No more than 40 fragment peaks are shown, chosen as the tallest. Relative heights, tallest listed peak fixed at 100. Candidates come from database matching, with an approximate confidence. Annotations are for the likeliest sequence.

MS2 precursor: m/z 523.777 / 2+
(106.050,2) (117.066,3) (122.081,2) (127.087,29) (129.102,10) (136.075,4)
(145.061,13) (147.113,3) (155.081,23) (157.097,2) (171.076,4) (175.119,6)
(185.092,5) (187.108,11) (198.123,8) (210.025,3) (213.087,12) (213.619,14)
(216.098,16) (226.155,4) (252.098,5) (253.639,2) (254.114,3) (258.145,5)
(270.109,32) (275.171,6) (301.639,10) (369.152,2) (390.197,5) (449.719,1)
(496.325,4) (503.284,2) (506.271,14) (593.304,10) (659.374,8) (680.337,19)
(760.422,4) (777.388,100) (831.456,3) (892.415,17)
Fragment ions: y1 +K (147.113); y2 +Q (275.171); y3 +D (390.197); y4 +I (503.284); y6 +GV (659.374); y7 +T (760.422); y8 +A (831.456); b2 +SG (145.061); b3 +A (216.098); y1-18 (129.102); y2-17 (258.145); a2 (117.066)
Candidates:
* SGAATGVIDQK | very high, 99%
Calculated mass: 1045.5404 Da | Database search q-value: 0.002 | Observed mass: 1045.539 Da | Specificity: one end was not made by the enzyme

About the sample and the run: Enzyme: trypsin. For these measurements the instrument was Q Exactive HF-X. The peak lists were processed by MaxQuant, which moves fragments of known charge to their 1+ m/z.